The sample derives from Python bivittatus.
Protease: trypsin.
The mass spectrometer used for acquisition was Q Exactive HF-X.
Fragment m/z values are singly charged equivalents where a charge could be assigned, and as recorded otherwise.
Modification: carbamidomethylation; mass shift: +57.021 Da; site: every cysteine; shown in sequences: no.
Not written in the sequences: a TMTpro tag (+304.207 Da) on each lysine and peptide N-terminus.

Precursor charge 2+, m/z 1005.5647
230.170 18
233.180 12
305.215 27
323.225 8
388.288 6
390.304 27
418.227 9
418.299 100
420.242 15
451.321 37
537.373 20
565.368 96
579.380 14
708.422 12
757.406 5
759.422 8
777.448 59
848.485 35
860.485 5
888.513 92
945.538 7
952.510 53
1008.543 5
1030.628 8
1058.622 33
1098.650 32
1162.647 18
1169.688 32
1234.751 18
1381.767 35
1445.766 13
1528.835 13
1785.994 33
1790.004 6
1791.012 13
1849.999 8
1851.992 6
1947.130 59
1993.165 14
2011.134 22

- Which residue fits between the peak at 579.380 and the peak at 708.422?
  The gap equals 129.042 and corresponds to glutamate (E), which has a residue mass of 129.043.

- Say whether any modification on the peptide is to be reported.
  Yes, report oxidation on M9.

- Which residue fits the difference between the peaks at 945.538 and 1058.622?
  Here the gap is 113.084, a match for leucine or isoleucine (L/I) with its residue mass of 113.084.

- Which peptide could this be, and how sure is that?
    LFPDAPLPM(+15.99)EQK (very strong, 99%)

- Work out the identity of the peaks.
  tag ion at 305.215 | a1 at 390.304 | b1 at 418.299 | y1 at 451.321 | a2 at 537.373 | b2 at 565.368 | y2 at 579.380 | y3 at 708.422 | b4 at 777.448 | b5 at 848.485 | y5-CH4SO at 888.513 | b6 at 945.538 | y5 at 952.510 | a7 at 1030.628 | b7 at 1058.622 | y7-CH4SO at 1098.650 | y7 at 1162.647 | y8-CH4SO at 1169.688 | y10-CH4SO at 1381.767 | y10 at 1445.766 | y11-CH4SO at 1528.835

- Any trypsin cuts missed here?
  Missed cleavages: none.

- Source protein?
  Interleukin enhancer-binding factor 3 isoform X1 (ILF3, A0A9F3QTR3), residues 595 to 606.

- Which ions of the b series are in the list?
  b1, b2, b4, b5, b6 and b7.